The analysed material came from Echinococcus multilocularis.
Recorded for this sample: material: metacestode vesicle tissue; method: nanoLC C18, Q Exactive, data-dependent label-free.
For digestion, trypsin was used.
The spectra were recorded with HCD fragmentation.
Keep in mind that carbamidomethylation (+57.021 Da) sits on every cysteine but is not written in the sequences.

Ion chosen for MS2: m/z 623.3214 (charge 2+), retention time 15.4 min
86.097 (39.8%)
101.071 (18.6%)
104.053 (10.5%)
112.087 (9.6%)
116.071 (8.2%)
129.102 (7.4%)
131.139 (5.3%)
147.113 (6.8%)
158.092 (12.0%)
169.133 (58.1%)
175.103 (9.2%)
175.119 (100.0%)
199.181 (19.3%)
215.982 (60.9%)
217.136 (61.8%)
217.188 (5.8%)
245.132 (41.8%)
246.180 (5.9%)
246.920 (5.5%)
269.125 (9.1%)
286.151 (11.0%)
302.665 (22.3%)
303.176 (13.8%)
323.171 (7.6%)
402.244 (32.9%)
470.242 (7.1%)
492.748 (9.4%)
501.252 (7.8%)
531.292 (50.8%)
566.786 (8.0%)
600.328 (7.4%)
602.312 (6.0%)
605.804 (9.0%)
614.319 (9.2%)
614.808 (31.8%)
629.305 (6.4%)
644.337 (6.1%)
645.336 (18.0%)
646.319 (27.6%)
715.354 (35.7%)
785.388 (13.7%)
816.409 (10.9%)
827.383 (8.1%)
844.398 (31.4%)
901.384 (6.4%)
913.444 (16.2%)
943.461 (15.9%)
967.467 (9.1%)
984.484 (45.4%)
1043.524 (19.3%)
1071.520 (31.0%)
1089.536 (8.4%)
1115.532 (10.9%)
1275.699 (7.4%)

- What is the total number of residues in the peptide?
  It contains 10 residues.

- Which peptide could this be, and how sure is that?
  * LMAQRDEVQR - firm

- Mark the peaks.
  {"L/I immonium": 86.097, "Q immonium": 101.071, "M immonium": 104.053, "R-NH3 immonium": 112.087, "y(1)-NH3": 158.092, "y(1)": 175.119, "a(2)": 217.136, "b(2)": 245.132, "y(2)-NH3": 286.151, "y(2)": 303.176, "y(3)": 402.244, "y(8)-NH3++": 492.748, "y(8)++": 501.252, "y(4)": 531.292, "y(9)++": 566.786, "b(5)": 600.328, "p-H2O++": 614.319, "p-NH3++": 614.808, "y(5)": 646.319, "b(6)": 715.354, "y(6)-NH3": 785.388, "b(7)-NH3": 827.383, "b(7)": 844.398, "y(7)-NH3": 913.444, "b(8)": 943.461, "y(8)-NH3": 984.484, "a(9)": 1043.524, "b(9)": 1071.520, "y(9)-NH3": 1115.532}